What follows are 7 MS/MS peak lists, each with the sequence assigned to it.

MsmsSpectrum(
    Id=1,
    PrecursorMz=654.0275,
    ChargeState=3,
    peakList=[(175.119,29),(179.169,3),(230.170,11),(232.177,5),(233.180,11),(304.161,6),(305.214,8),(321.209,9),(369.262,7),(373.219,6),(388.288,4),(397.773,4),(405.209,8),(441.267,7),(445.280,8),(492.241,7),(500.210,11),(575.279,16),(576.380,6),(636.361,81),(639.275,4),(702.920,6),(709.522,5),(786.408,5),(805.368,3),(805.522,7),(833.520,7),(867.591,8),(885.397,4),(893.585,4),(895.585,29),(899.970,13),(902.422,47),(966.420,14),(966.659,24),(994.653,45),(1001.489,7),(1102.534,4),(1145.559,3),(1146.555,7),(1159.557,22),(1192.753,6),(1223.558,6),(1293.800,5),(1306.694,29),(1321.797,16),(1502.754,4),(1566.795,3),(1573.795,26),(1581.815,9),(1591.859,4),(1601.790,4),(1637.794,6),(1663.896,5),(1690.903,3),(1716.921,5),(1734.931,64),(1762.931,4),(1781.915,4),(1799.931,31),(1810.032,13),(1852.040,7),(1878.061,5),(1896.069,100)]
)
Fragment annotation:
175.119 y1
304.161 y2
305.214 whole tag
369.262 b1++
397.773 b2++
405.209 y3
492.241 y4
575.279 y5-CH4SO
639.275 y5
709.522 a1
805.368 y7-CH4SO
867.591 a3
895.585 b3
902.422 y8-CH4SO
966.420 y8
966.659 a4
994.653 b4
1001.489 y9-CH4SO
1102.534 y10-CH4SO
1159.557 y11-CH4SO
1192.753 b6
1223.558 y11
1293.800 a7
1321.797 b7
Plausible peptides:
* [+304.2071]-K[+304.2071]GTVPTEM[+15.9949]STER (99%)
Bond coverage: 10 of 11
Order not fixed by the main ion series: P5-T6

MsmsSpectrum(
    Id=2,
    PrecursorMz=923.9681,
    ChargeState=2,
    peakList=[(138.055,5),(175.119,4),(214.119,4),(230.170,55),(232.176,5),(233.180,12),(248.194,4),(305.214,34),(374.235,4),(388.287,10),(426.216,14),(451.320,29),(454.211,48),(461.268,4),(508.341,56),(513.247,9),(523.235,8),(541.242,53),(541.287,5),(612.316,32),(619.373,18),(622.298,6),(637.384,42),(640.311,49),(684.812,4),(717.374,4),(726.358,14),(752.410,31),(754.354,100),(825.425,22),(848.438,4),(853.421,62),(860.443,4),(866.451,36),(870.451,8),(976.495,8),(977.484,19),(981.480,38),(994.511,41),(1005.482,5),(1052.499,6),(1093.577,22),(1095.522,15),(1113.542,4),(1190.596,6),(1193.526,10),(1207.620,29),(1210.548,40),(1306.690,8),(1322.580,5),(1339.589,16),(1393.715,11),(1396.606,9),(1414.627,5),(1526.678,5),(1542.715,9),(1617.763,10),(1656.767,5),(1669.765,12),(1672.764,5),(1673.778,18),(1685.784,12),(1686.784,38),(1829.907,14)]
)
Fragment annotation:
214.119 int VN
305.214 whole tag
426.216 a1
451.320 y1
454.211 b1
508.341 y2
513.247 a2
523.235 b2-H2O
541.242 b2
612.316 a3
619.373 y3-H2O
622.298 b3-H2O
637.384 y3
640.311 b3
726.358 a4
752.410 y4
754.354 b4
825.425 a5
848.438 y5-H2O
853.421 b5
866.451 y5
976.495 y6-H2O
977.484 y6-NH3
981.480 b6
994.511 y6
1093.577 y7
1095.522 b7
1190.596 y8-NH3
1193.526 b8-NH3
1207.620 y8
1210.548 b8
1306.690 y9
1339.589 b9
1393.715 y10
1396.606 b10
Plausible peptides:
* [+304.2071]-C[+45.9877]SVNVQNDEGK[+304.2071] (90%)

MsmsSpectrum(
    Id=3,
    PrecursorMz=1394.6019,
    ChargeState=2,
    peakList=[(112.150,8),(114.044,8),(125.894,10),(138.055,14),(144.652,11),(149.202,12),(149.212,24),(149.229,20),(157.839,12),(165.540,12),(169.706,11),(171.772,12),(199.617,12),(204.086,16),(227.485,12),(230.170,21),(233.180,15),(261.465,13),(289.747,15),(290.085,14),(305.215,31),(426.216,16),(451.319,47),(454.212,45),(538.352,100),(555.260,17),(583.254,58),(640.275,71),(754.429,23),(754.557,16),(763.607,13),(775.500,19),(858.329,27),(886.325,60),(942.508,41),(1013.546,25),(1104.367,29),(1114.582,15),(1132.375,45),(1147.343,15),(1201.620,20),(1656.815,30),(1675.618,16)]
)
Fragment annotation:
305.215 whole tag
426.216 a1
451.319 y1
454.212 b1
538.352 y2
555.260 a2
583.254 b2
640.275 b3
754.429 y4
858.329 a5
886.325 b5
942.508 y6
1013.546 y7
1114.582 y8
1132.375 b7
1201.620 y9
1656.815 y13
Plausible peptides:
* [+304.2071]-C[+45.9877]EGPC[+45.9877]PC[+45.9877]PTEQSTASTTDSK[+304.2071] (90%)

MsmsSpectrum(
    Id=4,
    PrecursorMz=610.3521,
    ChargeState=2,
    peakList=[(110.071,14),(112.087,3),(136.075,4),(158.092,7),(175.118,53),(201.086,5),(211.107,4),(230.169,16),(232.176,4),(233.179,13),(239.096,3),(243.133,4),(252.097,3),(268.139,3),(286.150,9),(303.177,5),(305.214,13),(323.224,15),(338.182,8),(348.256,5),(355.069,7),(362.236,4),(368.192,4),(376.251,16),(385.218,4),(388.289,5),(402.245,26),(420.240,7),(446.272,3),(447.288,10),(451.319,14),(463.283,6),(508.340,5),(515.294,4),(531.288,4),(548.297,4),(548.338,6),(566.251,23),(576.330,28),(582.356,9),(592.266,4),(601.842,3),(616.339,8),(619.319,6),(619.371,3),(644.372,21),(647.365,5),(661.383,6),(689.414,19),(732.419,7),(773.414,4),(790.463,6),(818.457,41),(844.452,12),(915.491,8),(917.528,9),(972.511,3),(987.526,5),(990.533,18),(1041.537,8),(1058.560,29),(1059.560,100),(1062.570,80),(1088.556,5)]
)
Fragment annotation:
112.087 R-NH3 immonium
158.092 y1-NH3
175.118 y1
286.150 y2-NH3
303.177 y2
305.214 whole tag
348.256 a1
376.251 b1
385.218 y3-NH3
402.245 y3
447.288 b2
531.288 y4
548.338 a3
576.330 b3
601.842 precursor-NH3++
644.372 y5
689.414 b4
773.414 y6
790.463 a5
818.457 b5
844.452 y7
917.528 b6
Plausible peptides:
* [+304.2071]-AAELEVQR (99%)
Bond coverage: 7 of 7
Order not fixed by the main ion series: none

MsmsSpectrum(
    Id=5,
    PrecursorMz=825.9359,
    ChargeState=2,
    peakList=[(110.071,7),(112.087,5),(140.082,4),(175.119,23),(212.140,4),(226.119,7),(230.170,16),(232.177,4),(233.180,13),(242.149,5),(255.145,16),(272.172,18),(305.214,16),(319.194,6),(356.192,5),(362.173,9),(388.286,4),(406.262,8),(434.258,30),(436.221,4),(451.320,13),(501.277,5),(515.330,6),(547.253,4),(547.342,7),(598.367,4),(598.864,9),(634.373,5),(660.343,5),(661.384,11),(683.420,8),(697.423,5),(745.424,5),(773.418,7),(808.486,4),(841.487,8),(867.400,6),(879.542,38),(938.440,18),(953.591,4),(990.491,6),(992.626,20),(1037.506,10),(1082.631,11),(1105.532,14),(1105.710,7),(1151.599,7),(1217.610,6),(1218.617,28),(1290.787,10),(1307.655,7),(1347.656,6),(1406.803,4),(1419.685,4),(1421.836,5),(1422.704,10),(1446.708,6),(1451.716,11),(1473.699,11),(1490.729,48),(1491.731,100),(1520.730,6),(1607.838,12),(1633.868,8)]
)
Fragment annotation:
112.087 R-NH3 immonium
175.119 y1
255.145 y2-NH3
272.172 y2
305.214 whole tag
356.192 y3-NH3
406.262 a1
434.258 b1
501.277 y4
547.342 b2
661.384 b3
841.487 y8
867.400 b5
938.440 b6
990.491 y9
1037.506 b7
1217.610 y11
Plausible peptides:
* [+304.2071]-ELNC[+45.9877]GAVIQTPR (90%)

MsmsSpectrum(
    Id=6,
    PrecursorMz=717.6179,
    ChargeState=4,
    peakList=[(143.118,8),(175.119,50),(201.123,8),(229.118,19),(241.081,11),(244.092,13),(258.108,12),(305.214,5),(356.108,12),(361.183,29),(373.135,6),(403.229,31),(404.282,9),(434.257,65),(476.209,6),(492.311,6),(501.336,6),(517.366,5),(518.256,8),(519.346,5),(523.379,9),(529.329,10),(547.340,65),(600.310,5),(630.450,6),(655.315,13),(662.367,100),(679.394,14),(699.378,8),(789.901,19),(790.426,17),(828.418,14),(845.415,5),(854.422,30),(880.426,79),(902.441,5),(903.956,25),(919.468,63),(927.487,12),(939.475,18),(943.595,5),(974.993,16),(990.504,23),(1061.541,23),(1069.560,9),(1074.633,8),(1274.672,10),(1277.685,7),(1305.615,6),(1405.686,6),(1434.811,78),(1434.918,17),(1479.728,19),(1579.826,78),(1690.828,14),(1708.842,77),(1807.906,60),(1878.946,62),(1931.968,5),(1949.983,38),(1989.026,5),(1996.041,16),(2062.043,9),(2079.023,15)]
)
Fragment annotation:
175.119 y1
201.123 int ID-CO
229.118 int ID
244.092 int DQ
258.108 int QE
305.214 whole tag
373.135 int DQE
403.229 y3
434.257 b1
518.256 y4
519.346 a2
529.329 b2-H2O
547.340 b2
655.315 y5
662.367 b3
789.901 y13++
790.426 b4
845.415 y14-H2O++
854.422 y14++
880.426 y7
902.441 b5-NH3
903.956 y15++
919.468 b5
939.475 y16++
974.993 y17++
990.504 b6
1061.541 b7
1479.728 y12
1931.968 y17-NH3
Plausible peptides:
* [+304.2071]-EIDQEAAVEVSQLRDPQHDLDR (99%)
Bond coverage: 15 of 21
Order not fixed by the main ion series: S11-D15, P16-Q17, L20-D21

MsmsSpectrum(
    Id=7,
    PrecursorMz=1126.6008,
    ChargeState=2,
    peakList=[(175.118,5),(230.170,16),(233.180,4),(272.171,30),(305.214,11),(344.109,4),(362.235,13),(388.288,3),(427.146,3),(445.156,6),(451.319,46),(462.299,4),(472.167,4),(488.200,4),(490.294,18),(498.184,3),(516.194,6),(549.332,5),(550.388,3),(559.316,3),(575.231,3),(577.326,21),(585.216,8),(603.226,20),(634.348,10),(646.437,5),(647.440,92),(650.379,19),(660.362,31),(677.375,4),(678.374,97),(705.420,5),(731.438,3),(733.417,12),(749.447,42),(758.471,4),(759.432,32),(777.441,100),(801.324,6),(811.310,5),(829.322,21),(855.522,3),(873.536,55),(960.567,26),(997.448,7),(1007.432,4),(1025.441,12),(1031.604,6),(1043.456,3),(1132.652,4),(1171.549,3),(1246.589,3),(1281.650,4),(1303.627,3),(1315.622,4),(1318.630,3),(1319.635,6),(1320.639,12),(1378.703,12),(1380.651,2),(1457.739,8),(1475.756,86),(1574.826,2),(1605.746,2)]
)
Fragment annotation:
305.214 whole tag
344.109 int PPC[+45.9877]
362.235 b1
445.156 int PPC[+45.9877]T
451.319 y1
462.299 a2
490.294 b2
516.194 int PPC[+45.9877]TA
549.332 a3
550.388 y2
559.316 b3-H2O
577.326 b3
603.226 int PPC[+45.9877]TAS
647.440 y3
650.379 a4
660.362 b4-H2O
678.374 b4
749.447 a5
758.471 y4-H2O
759.432 b5-H2O
777.441 b5
855.522 y5-H2O
873.536 y5
960.567 y6
1031.604 y7
1132.652 y8
1281.650 y9
1378.703 y10
1457.739 y11-H2O
1475.756 y11
1574.826 y12
1605.746 b13
Plausible peptides:
* [+304.2071]-GQSTVPPC[+45.9877]TASPEPVK[+304.2071] (90%)

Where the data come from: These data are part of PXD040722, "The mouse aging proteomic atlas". The origin of the sample is Mus musculus. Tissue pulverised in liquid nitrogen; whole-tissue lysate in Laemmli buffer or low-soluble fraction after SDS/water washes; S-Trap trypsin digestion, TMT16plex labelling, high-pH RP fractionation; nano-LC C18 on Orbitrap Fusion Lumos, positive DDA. Protein digestion was performed with trypsin. Source instrument: Orbitrap Fusion Lumos.